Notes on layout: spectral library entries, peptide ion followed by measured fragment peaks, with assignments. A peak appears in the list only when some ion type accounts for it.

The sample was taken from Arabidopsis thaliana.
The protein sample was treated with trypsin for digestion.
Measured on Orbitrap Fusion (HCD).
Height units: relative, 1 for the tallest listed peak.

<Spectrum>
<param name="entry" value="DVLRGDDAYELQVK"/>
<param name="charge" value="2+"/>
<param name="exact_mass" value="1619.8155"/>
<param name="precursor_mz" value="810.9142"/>
<mz_values>101.07 102.05 129.10 130.09 136.07 147.11 187.11 215.10 228.17 242.15 246.18 356.23 357.21 487.32 567.76 616.36 624.30 656.34 753.40 771.36 802.40 842.40 1005.46 1106.50 1134.50 1137.54 1219.59 1247.59 1347.65 1375.63 1474.72</mz_values>
<intensity_values>0.05 0.06 0.19 0.10 0.27 0.26 0.06 0.06 0.07 0.14 0.39 0.08 0.14 0.14 0.22 0.07 0.07 0.14 0.11 0.34 0.10 0.28 0.33 0.11 1.00 0.07 0.13 0.42 0.11 0.37 0.13</intensity_values>
<assignment>"Q immonium" "E immonium" "y1-H2O" "y1-NH3" "Y immonium" "y1" "a2" "b2" "y2-H2O" "int. LQ" "y2" "y3-H2O" "y3-NH3" "y4" "b10(2+)" "y5" "b11(2+)" "b6" "y13(2+)" "b7" "prec-NH3(2+)" "b8" "b9" "a10" "b10" "y10" "a11" "b11" "a12" "b12" "b13"</assignment>
</Spectrum>
Posterior probability: 99%

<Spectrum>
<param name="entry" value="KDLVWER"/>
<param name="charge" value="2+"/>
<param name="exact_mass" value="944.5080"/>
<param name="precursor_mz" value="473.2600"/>
<mz_values>84.08 86.10 101.11 112.09 158.09 159.09 175.12 201.12 226.12 227.10 229.12 244.13 286.15 287.14 304.16 316.13 328.19 339.20 340.19 357.21 464.26 464.75 490.24 572.28 589.31 702.39 799.41 817.42</mz_values>
<intensity_values>1.00 0.10 0.05 0.02 0.04 0.05 0.28 0.05 0.08 0.12 0.04 0.09 0.02 0.04 0.05 0.03 0.02 0.03 0.05 0.04 0.03 0.11 0.29 0.02 0.31 0.50 0.02 0.71</intensity_values>
<assignment>"K-NH3 immonium" "L/I immonium" "a1" "R-NH3 immonium" "y1-NH3" "W immonium" "y1" "int. DL-CO" "b2-H2O" "b2-NH3" "int. DL" "b2" "y2-H2O" "y2-NH3" "y2" "int. WE" "int. DLV" "b3-H2O" "b3-NH3" "b3" "prec-H2O(2+)" "prec-NH3(2+)" "y3" "y4-NH3" "y4" "y5" "y6-H2O" "y6"</assignment>
</Spectrum>
Posterior probability: 99%

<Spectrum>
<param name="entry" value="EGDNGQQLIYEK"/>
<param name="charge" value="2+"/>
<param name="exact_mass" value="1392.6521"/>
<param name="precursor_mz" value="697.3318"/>
<mz_values>102.05 129.10 130.09 136.08 147.11 169.06 172.07 186.09 258.14 265.12 276.16 284.09 287.10 293.11 398.13 439.22 455.15 456.14 552.30 583.21 584.19 665.39 711.27 712.25 775.43 776.42 793.44 824.35 825.34 904.47 921.50 1092.57</mz_values>
<intensity_values>0.06 0.28 0.16 0.06 0.38 0.11 0.05 0.05 0.26 0.07 0.30 0.12 0.05 0.10 0.09 1.00 0.30 0.06 0.38 0.09 0.08 0.26 0.12 0.06 0.06 0.14 0.23 0.11 0.06 0.07 0.08 0.07</intensity_values>
<assignment>"a1" "y1-H2O" "y1-NH3" "Y immonium" "y1" "b2-H2O" "int. NG" "int. GQ" "y2-H2O" "int. YE-CO" "y2" "b3-H2O" "int. GDN" "int. YE" "b4-H2O" "y3" "b5-H2O" "b5-NH3" "y4" "b6-H2O" "b6-NH3" "y5" "b7-H2O" "b7-NH3" "y6-H2O" "y6-NH3" "y6" "b8-H2O" "b8-NH3" "y7-NH3" "y7" "y9"</assignment>
</Spectrum>
Posterior probability: 99%

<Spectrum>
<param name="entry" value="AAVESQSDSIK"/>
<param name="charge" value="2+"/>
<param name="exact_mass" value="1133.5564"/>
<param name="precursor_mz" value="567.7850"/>
<mz_values>84.08 115.09 129.10 143.08 147.11 201.13 229.12 242.15 347.23 487.74 549.29 660.33 677.35 764.39 875.42 893.44 992.51</mz_values>
<intensity_values>0.07 0.22 0.13 0.34 0.11 0.30 0.20 0.19 0.15 0.10 0.17 0.08 0.15 1.00 0.16 0.86 0.23</intensity_values>
<assignment>"K-NH3 immonium" "a2" "y1-H2O" "b2" "y1" "int. SI" "int. VE" "b3" "y3" "y9-H2O(2+)" "y5" "y6-NH3" "y6" "y7" "y8-H2O" "y8" "y9"</assignment>
</Spectrum>
Posterior probability: 99%